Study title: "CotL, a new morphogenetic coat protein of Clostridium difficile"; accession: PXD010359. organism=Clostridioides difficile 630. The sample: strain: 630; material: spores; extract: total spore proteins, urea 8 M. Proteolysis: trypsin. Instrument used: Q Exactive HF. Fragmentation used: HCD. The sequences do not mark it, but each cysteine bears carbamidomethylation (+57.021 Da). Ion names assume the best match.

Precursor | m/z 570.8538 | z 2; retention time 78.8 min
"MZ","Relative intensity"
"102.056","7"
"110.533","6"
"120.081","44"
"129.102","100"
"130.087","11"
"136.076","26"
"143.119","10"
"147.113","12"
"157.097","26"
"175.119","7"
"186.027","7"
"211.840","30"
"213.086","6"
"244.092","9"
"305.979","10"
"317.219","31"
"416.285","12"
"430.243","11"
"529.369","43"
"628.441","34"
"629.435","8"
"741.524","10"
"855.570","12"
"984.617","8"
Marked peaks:
| m/z | ion |
|---|---|
| 147.11 | y1 |
| 317.22 | y3 |
| 416.29 | y4 |
| 529.37 | y5 |
| 628.44 | y6 |
| 741.52 | y7 |
| 855.57 | y8 |
| 984.62 | y9 |
| 157.10 | b2 |
| 130.09 | y1-NH3 |
| 129.10 | a2 |
| 244.09 | int EN |
| 102.06 | E immonium |
Peptide candidates:
* GVENLVLVGIK, 0.99
Elemental formula: C52H93N13O15
Theoretical neutral mass: 1139.6914 Da
Precursor error: +1.4 ppm
Share of listed intensity explained: 66%
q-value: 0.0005
Source protein: Bifunctional protein PyrR (pyrR, Q182T5)
Species: Clostridioides difficile
Observed mass: 1139.693 Da